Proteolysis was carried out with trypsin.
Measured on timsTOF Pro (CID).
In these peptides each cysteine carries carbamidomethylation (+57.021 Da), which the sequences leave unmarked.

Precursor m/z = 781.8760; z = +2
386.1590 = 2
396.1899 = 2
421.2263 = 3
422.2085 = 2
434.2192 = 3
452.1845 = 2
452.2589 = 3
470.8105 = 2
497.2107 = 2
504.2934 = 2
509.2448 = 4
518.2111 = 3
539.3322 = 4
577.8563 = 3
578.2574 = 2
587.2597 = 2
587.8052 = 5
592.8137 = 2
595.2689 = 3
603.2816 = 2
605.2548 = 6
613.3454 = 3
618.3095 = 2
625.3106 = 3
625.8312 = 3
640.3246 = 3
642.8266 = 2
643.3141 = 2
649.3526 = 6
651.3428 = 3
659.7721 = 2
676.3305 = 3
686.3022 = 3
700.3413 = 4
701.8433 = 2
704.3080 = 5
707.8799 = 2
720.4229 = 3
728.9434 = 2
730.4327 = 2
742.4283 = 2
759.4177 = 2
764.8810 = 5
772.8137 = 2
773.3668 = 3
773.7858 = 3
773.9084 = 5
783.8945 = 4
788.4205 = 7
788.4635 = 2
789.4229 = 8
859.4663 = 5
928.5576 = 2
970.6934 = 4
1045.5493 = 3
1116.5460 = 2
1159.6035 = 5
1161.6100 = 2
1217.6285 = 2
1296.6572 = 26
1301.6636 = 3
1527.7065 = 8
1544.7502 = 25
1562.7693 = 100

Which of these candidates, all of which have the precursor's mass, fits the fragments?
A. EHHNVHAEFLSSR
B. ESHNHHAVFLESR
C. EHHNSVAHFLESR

Option C, EHHNSVAHFLESR. Matched b and y ions stand at 4 for A, 1 for B and 7 for C.

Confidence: 99%
What each peak is: b3-H2O+ = 386.1590 | y7-H2O++ = 421.2263 | b4+ = 518.2111 | b5+ = 605.2548 | y11-NH3++ = 640.3246 | y5+ = 651.3428 | b6-H2O+ = 686.3022 | b6+ = 704.3080 | prec-NH3++ = 773.3668 | y6+ = 788.4205 | y9+ = 1045.5493 | y10+ = 1159.6035 | y11+ = 1296.6572